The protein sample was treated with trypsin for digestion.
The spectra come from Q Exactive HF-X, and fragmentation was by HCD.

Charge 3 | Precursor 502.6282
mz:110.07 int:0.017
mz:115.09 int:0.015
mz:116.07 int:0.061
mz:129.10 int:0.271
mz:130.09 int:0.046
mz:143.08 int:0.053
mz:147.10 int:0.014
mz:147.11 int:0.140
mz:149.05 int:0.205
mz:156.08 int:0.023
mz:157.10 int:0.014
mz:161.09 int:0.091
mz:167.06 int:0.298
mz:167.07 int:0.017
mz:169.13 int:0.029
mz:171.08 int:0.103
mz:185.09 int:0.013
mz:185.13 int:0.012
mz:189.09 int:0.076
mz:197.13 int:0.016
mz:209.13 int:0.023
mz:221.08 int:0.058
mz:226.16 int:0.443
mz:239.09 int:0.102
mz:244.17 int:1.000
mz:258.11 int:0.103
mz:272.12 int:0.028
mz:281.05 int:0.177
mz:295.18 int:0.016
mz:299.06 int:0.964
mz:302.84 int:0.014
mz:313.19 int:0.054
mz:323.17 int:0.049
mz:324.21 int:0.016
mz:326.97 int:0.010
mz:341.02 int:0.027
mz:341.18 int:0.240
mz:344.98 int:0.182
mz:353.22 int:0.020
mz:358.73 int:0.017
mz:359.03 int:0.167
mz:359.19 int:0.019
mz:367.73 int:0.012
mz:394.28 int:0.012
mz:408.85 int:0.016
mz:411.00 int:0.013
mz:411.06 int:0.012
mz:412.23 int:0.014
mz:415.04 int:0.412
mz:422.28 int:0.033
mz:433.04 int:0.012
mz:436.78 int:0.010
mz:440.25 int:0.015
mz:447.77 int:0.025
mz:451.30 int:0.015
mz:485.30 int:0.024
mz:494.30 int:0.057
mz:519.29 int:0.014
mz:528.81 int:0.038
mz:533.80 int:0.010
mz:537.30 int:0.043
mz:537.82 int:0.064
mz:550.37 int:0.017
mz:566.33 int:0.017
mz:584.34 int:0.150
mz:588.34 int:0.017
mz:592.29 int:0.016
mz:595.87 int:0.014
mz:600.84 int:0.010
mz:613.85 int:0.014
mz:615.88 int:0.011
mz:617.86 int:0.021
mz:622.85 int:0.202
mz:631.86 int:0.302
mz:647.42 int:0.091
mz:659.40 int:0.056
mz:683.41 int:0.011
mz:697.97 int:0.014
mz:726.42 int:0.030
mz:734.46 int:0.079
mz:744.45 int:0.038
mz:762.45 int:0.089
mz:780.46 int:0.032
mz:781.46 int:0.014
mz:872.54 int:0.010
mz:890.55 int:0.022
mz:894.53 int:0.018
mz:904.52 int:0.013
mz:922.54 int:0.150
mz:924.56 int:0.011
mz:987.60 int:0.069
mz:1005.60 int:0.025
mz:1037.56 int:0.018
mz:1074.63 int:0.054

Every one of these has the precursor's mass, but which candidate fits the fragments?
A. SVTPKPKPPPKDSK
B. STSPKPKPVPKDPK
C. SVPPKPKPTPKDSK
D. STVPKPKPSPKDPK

Answer: B
Matches (b and y ions) = 1 for A, 14 for B, 3 for C and 8 for D.

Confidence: secure, 99%
Fragment assignments:
  129.10 y1-H2O
  130.09 y1-NH3
  147.11 y1
  161.09 a2
  171.08 b2-H2O
  189.09 b2
  226.16 y2-H2O
  244.17 y2
  258.11 b3-H2O
  295.18 internal SPK-H2O
  313.19 internal SPK
  341.18 y3-H2O
  359.19 y3
  412.23 b8^2+
  422.28 internal PKPV
  440.25 internal VPKD
  451.30 internal PKPK
  494.30 y9-H2O^2+
  537.30 internal PVPKD
  566.33 y5-H2O
  584.34 y5
  615.88 y11^2+
  622.85 b12-H2O^2+
  631.86 b12^2+
  647.42 internal PKPKPV
  659.40 y12^2+
  683.41 y6
  726.42 b7
  762.45 y7-H2O
  780.46 y7
  890.55 y8-H2O
  904.52 b9-H2O
  922.54 b9
  987.60 y9-H2O
  1005.60 y9